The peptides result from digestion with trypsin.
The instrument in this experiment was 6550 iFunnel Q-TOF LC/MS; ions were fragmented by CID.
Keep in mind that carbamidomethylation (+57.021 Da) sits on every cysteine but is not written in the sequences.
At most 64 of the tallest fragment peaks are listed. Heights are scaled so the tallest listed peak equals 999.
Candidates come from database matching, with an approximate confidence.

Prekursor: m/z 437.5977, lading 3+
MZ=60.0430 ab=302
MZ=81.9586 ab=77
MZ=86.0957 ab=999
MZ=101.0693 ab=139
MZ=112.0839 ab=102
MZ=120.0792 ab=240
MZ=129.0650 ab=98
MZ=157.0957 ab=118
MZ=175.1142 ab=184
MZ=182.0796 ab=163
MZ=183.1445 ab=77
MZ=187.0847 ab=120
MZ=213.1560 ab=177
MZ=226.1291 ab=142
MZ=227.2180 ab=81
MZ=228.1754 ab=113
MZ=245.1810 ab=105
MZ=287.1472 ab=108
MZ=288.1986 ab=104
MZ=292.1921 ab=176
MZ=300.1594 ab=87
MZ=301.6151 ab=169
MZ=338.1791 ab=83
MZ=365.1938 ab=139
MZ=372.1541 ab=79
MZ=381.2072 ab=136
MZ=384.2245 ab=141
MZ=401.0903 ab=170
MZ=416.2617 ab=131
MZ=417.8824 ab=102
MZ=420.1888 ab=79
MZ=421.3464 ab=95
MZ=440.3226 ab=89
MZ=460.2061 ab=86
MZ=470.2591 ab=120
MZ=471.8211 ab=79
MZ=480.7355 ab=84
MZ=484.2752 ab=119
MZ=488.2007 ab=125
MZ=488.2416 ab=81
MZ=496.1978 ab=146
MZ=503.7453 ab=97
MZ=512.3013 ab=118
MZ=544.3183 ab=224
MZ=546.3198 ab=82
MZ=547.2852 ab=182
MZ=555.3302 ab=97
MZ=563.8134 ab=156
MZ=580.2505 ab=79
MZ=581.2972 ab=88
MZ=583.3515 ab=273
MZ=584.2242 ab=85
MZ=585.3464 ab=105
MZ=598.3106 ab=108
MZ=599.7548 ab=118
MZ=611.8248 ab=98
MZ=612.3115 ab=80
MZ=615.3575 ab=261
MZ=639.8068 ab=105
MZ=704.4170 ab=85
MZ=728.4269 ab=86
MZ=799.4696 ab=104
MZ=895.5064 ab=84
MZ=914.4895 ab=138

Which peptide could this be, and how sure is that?
IALVDALAQQIR
Match confidence: 99%
Other contenders: none found

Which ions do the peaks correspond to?
L/I immonium at 86.0957 | Q immonium at 101.0693 | y1 at 175.1142 | y2 at 288.1986 | y3 at 416.2617 | b5 at 512.3013 | y4 at 544.3183 | y10-NH3++ at 555.3302 | b6 at 583.3515 | y5 at 615.3575 | y6 at 728.4269 | y7 at 799.4696 | b9 at 895.5064 | y8 at 914.4895

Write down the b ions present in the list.
b5, b6 and b9.

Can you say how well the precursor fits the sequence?
Computed m/z 437.5979, giving -0.4 ppm error.

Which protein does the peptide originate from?
dynamin GTPase (L484_012638, W9SHM5, Morus notabilis), residues 287 to 298 (shared; other genes: 1).